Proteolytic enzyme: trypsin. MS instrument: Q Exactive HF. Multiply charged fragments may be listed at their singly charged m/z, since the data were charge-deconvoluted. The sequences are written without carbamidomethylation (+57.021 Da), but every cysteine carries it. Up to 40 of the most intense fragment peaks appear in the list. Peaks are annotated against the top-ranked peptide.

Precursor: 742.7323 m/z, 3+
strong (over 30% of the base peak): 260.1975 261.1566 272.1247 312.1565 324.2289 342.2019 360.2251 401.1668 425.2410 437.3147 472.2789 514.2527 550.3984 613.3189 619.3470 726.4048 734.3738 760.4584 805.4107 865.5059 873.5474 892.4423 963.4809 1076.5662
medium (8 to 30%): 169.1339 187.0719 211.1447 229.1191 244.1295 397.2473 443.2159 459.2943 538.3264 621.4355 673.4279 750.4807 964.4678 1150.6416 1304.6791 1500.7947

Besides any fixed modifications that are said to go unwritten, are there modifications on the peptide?
Yes, it bears deamidation on N1.

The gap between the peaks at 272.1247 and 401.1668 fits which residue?
The spacing of 129.0421 matches glutamate (E), whose residue mass is 129.0426.

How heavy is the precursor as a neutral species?
In daltons, 2225.175, from (m/z − 1.00728) × 3.

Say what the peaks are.
187.0719 is internal AD; 211.1447 is internal LP; 229.1191 is internal VE; 244.1295 is a3; 260.1975 is y2; 272.1247 is b3; 312.1565 is internal PVD; 342.2019 is internal VEL; 401.1668 is b4; 425.2410 is internal LPVD; 472.2789 is y4; 514.2527 is b5; 538.3264 is internal PVDIL; 613.3189 is b6; 619.3470 is y5; 726.4048 is b7; 734.3738 is y6; 805.4107 is y7; 892.4423 is y8; 963.4809 is y9; 1076.5662 is y10; 1150.6416 is b11; 1304.6791 is y12; 1500.7947 is y14

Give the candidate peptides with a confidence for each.
N(deam)GVELVLPVDILASADFPDLK - 95%

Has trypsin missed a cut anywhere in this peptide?
None were missed.

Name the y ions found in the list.
y2, y4, y5, y6, y7, y8, y9, y10, y12 and y14.

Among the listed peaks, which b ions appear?
b3, b4, b5, b6, b7 and b11.